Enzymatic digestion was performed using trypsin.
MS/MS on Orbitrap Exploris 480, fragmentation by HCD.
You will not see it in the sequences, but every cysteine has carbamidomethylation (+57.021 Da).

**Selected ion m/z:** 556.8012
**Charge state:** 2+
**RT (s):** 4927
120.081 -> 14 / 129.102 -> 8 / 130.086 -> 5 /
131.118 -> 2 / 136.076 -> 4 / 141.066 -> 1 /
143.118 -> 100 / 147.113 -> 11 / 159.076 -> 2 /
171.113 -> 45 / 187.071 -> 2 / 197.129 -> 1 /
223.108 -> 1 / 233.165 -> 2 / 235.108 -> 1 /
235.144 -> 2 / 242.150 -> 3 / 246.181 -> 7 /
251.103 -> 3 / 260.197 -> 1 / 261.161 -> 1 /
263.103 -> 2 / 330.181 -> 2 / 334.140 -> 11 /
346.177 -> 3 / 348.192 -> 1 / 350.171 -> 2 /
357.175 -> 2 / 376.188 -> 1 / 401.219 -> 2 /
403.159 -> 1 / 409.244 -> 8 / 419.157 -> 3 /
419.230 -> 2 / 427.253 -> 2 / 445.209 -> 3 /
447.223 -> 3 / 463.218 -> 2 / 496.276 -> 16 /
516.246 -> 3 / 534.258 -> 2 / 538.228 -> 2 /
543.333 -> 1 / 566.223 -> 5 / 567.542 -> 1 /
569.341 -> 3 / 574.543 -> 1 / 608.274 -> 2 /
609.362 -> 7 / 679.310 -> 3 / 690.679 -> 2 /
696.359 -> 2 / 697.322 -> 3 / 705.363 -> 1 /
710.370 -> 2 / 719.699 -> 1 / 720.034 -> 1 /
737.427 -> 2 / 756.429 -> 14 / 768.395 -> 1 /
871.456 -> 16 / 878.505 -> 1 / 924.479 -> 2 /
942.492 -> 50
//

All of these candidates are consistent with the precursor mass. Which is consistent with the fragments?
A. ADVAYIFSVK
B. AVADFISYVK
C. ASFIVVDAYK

AVADFISYVK, listed as B. How many b and y ions match? 5 for A, 11 for B and 3 for C.

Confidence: 99%
Fragment ions:
147.113 y1+
246.181 y2+
409.244 y3+
496.276 y4+
609.362 y5+
756.429 y6+
871.456 y7+
942.492 y8+
171.113 b2+
242.150 b3+
357.175 b4+
129.102 y1-H2O+
130.086 y1-NH3+
924.479 y8-H2O+
143.118 a2+
159.076 int AD-CO
187.071 int AD
223.108 int SY-CO
233.165 int FI-CO
235.108 int DF-CO
251.103 int SY
261.161 int FI
263.103 int DF
330.181 int FIS-H2O
334.140 int ADF
348.192 int FIS
350.171 int SYV
376.188 int DFI
447.223 int ADFI
463.218 int DFIS
120.081 imm(F)
136.076 imm(Y)